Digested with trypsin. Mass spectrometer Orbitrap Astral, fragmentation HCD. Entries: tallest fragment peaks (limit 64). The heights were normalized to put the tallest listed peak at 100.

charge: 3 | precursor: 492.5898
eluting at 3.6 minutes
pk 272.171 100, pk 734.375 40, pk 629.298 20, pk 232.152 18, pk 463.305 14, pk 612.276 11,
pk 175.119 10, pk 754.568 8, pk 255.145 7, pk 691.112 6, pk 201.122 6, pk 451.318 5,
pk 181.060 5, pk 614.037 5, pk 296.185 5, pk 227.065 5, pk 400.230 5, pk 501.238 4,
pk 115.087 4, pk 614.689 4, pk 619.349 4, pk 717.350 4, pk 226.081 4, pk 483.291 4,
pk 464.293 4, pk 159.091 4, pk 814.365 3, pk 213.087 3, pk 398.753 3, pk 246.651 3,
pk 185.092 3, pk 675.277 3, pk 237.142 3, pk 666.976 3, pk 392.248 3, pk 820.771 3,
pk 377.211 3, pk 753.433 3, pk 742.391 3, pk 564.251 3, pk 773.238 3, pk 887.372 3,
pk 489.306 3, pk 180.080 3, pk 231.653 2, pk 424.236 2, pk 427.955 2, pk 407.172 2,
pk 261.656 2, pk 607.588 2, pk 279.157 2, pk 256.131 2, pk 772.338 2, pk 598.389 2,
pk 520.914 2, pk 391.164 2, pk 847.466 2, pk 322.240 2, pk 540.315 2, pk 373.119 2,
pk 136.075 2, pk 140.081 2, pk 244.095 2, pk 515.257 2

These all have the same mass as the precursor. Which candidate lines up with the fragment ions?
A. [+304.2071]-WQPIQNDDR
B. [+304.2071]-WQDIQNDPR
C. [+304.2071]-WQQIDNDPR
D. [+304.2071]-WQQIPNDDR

B, that is, [+304.2071]-WQDIQNDPR. How many b and y ions match? 2 for A, 8 for B, 4 for C and 2 for D.

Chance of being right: 0.99
Fragment annotation: [(175.119, "y1"), (272.171, "y2"), (501.238, "y4"), (629.298, "y5"), (742.391, "y6"), (619.349, "b2"), (734.375, "b3"), (847.466, "b4"), (255.145, "y2-NH3"), (612.276, "y5-NH3"), (717.350, "b3-NH3"), (463.305, "a1"), (185.092, "DP-CO internal"), (213.087, "DP internal"), (159.091, "Imm-W")]